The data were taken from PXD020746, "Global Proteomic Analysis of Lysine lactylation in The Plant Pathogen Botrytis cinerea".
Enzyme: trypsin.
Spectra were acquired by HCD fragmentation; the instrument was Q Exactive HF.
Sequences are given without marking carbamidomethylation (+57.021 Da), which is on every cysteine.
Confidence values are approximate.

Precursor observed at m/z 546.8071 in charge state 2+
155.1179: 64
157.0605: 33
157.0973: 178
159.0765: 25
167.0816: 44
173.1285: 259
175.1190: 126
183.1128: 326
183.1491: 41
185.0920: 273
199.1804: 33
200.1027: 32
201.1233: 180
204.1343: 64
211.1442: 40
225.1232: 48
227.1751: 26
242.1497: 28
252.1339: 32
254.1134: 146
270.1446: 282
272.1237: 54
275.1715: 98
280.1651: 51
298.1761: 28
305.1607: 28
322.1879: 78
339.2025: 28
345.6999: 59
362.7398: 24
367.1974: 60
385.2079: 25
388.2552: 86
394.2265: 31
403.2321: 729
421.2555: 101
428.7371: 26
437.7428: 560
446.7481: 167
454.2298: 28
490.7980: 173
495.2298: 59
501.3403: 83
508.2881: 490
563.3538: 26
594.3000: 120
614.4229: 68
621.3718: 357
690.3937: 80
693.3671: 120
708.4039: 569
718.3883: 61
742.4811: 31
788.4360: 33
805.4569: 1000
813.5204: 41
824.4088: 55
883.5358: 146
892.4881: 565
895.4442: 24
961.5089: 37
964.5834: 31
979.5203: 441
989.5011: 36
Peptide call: LSSPSLSVFR
Match probability: 99%
Close rivals: -
Formula: C49H81N13O15 | Calculated mass: 1091.5975 Da | Precursor mass error: +2.0 ppm | Intensity explained: 80% | Bond coverage: 9 of 9 | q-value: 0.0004 | Precursor neutral mass: 1091.600 Da
Explained peaks: 175.12 (y1), 322.19 (y2), 421.26 (y3), 508.29 (y4), 621.37 (y5), 708.40 (y6), 805.46 (y7), 403.23 (y7++), 892.49 (y8), 446.75 (y8++), 979.52 (y9), 201.12 (b2), 385.21 (b4), 305.16 (y2-NH3), 690.39 (y6-H2O), 345.70 (y6-H2O++), 788.44 (y7-NH3), 394.23 (y7-H2O++), 437.74 (y8-H2O++), 961.51 (y9-H2O), 183.11 (b2-H2O), 270.14 (b3-H2O), 367.20 (b4-H2O), 454.23 (b5-H2O), 173.13 (a2), 157.10 (internal SP-CO), 167.08 (internal SP-H2O), 185.09 (internal SP), 254.11 (internal SSP-H2O), 272.12 (internal SSP), 280.17 (internal PSL-H2O), 298.18 (internal PSL)